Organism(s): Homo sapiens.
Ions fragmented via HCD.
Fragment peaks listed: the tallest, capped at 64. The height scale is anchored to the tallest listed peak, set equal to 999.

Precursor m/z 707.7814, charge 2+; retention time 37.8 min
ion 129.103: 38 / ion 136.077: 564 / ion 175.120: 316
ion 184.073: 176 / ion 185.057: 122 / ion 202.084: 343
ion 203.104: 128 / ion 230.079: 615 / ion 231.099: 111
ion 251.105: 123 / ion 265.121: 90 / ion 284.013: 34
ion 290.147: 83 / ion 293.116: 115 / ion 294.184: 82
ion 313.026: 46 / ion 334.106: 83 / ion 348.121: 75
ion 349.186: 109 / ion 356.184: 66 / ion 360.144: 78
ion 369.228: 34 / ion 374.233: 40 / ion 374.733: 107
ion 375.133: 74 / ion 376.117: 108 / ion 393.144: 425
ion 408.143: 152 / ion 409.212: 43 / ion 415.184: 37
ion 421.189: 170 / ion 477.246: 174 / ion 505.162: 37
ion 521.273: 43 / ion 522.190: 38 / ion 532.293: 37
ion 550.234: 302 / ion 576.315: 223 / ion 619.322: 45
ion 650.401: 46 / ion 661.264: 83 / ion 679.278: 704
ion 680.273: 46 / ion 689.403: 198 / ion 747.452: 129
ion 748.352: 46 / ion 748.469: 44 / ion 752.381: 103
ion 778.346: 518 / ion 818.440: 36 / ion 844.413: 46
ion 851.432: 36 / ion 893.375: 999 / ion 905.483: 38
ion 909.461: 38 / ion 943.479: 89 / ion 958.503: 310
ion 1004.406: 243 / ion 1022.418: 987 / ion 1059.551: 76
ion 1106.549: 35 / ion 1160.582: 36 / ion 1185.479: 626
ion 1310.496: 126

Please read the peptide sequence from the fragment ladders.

The precursor appears at m/z 707.7814 with charge 2+; its neutral mass is 1413.548 Da.

y series, reading in from the C-terminus, initial value water plus a proton (19.018):
y1 175.120: +156.102 = R
y2 290.147: +115.027 = D
y3 421.189: +131.042 = M
y4 550.234: +129.045 = E
y5 679.278: +129.044 = E
y6 778.346: +99.068 = V
y7 893.375: +115.029 = D
y8 1022.418: +129.043 = E
y9 1185.479: +163.061 = Y
From the final y ion to the whole peptide (MH+): 229.08 = a gap, perhaps D + N

b series read N-terminus first; origin at a proton (1.007):
b2 230.079: +229.072 = a gap, perhaps D + N
b3 393.144: +163.065 = Y
b4 522.190: +129.046 = E

So far the sequence reads <229.072>YEDVEEMDR, with masses in place of the unread parts.

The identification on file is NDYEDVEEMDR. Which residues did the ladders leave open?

ND accounts for the 229.072 gap (calc. 229.070).
Total: 1413.535 Da calculated, 1413.548 Da from the precursor.

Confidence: 99%
Ion assignments:
imm. Y 136.077
y1 175.120
a2 202.084
b2 230.079
internal YE-CO 265.121
y2 290.147
internal YE 293.116
b3-H2O 375.133
b3-NH3 376.117
b3 393.144
internal DYE 408.143
y3 421.189
b4-NH3 505.162
b4 522.190
y4 550.234
y5-H2O 661.264
y5 679.278
y6 778.346
y7 893.375
y8-H2O 1004.406
y8 1022.418
y9 1185.479